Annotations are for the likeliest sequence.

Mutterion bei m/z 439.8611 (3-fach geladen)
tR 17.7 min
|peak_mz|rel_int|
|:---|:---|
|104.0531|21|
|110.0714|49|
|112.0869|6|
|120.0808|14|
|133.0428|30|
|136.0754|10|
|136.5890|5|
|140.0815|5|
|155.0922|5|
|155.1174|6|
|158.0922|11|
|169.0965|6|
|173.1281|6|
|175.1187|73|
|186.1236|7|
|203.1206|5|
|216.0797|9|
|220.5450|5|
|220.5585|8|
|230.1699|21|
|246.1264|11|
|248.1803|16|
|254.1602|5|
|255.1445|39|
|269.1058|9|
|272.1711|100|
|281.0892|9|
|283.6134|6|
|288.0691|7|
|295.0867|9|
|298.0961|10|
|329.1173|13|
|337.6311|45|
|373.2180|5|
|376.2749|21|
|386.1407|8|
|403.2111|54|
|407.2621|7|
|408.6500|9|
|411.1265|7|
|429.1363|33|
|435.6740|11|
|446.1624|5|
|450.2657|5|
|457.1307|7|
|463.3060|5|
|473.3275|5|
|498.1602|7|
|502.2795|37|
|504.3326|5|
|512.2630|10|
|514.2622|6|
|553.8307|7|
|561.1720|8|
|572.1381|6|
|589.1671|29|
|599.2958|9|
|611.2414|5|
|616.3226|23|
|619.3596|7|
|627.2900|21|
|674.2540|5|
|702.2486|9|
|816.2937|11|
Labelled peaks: 175.12 is y1, 272.17 is y2, 136.59 is y2^2+, 403.21 is y3, 502.28 is y4, 616.32 is y5, 429.14 is b3, 589.17 is b4, 295.09 is b4^2+, 702.25 is b5, 816.29 is b6, 408.65 is b6^2+, 158.09 is y1-17, 254.16 is y2-18, 255.14 is y2-17, 599.30 is y5-17, 411.13 is b3-18, 133.04 is a1, 561.17 is a4, 674.25 is a5, 269.11 is internal MH, 298.10 is internal HC(cam), 104.05 is imm M, 110.07 is imm H, 112.09 is imm R-17
Best hit: C(cam)MHC(cam)INVMPR 0.99
Modifications: carbamidomethylation on C1 and carbamidomethylation on C4
Chemical formula: C52H88N18O14S4
Share of listed intensity explained: 62%
Bonds covered: 7 of 9
Protein match: Dissimilatory-type sulfite reductase subunit alpha (dsrA, A0A6P1ZMT0)
Position in protein: 306-315
Stretches of unproven order: C1-H3

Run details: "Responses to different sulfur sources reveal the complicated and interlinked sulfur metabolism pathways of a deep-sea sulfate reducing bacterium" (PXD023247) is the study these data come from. The sample material stems from Oceanidesulfovibrio marinus. A sulfate-reducing bacterium isolated from deep-sea cold seep sediment was grown in sulfate-reducing medium with different added sulfur sources (sulfate, thiosulfate, sulfite, sulfide) or incubated in situ at a cold seep versus the laboratory, and its proteome was compared by TMT-labelled quantitative proteomics. The runs are high-pH reverse-phase fractions of a pooled TMT-labelled peptide mixture. Recorded for this sample: run type: fraction series; strain: CS1; material: cells. Digestion enzyme: trypsin. MS instrument: Q Exactive Plus | fragmentation: HCD.